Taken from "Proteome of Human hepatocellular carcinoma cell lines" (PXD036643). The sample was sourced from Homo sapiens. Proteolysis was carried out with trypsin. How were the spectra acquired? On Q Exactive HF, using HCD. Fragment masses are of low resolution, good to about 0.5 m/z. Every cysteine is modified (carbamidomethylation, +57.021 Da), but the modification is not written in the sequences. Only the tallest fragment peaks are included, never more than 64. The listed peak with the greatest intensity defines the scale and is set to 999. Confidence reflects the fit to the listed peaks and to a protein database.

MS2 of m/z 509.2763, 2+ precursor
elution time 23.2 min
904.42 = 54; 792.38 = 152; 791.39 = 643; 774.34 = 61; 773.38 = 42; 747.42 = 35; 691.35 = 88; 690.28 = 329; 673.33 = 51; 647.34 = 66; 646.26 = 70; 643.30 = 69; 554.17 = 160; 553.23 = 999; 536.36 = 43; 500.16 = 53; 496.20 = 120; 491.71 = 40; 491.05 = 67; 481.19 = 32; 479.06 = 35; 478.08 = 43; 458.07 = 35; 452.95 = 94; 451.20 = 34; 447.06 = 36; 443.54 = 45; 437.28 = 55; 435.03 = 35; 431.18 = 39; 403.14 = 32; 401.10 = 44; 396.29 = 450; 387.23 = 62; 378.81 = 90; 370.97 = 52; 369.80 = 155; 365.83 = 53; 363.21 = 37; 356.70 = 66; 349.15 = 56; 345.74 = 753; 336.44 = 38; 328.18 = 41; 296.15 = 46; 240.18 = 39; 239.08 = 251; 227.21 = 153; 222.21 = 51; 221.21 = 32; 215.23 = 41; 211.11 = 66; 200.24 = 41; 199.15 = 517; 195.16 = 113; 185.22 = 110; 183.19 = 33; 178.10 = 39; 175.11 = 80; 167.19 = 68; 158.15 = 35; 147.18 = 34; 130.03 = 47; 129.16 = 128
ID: LITHGFSSR [99%]
Elemental formula: C45H72N14O13 | Precursor mass error: -2.2 ppm | Matched intensity: 69% | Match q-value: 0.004 | Protein: U3 small nucleolar ribonucleoprotein protein IMP4 (IMP4, Q96G21) | Location: 186-194 | Species: Homo sapiens | Observed mass: 1016.538 Da
Ion assignments:
- y1-NH3, 158.15
- y1, 175.11
- a2, 199.15
- b2, 227.21
- b3, 328.18
- y6++, 345.74
- y3, 349.15
- b7-H2O++, 369.80
- b7++, 378.81
- y7++, 396.29
- a4, 437.28
- y8++, 452.95
- y4, 496.20
- y5, 553.23
- y5 isotope, 554.17
- y6-NH3, 673.33
- y6, 690.28
- y6 isotope, 691.35
- y7-H2O, 773.38
- y7-NH3, 774.34
- y7, 791.39
- y7 isotope, 792.38
- y8, 904.42